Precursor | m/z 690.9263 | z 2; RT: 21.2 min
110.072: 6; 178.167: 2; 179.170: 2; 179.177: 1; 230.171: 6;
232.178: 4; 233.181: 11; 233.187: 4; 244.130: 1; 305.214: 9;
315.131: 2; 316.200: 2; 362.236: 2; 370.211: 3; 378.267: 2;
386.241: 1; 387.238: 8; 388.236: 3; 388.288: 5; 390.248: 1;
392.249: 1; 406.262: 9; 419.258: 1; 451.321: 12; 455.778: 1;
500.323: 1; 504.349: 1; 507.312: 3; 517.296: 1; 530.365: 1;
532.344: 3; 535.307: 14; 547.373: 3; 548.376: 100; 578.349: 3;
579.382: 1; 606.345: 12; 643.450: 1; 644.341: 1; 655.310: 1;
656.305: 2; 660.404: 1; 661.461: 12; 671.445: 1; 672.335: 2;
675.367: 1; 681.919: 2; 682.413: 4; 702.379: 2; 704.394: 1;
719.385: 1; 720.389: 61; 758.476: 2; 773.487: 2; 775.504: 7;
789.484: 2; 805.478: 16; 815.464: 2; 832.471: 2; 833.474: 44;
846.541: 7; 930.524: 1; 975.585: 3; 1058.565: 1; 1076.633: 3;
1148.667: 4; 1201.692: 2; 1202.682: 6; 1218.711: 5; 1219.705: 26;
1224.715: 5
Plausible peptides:
1. [+304.2071]-TEANLPK[+304.2071], probability 0.99
Calculated mass: 1379.8270 Da; Error: +8.0 ppm; Intensity explained: 70%; Cleavages seen: 6 of 6; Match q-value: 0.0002; Source protein: Xin actin-binding repeat-containing protein 2 (Xirp2, Q4U4S6); Position in protein: 1785-1791
Peak annotations:
451.321  y1
548.376  y2
661.461  y3
775.504  y4
846.541  y5
975.585  y6
406.262  b1
535.307  b2
606.345  b3
720.389  b4
833.474  b5
930.524  b6
530.365  y2-H2O
643.450  y3-H2O
758.476  y4-NH3
517.296  b2-H2O
702.379  b4-H2O
815.464  b5-H2O
378.267  a1
507.312  a2
578.349  a3
805.478  a5
681.919  p-H2O++
682.413  p-NH3++
315.131  internal EAN
305.214  cleaved tag

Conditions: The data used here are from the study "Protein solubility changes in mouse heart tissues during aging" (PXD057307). The sample was sourced from Mus musculus. Conditions of this sample: material: heart tissue; fraction: 31. Digestion was done with trypsin. Acquired on Q Exactive HF with HCD.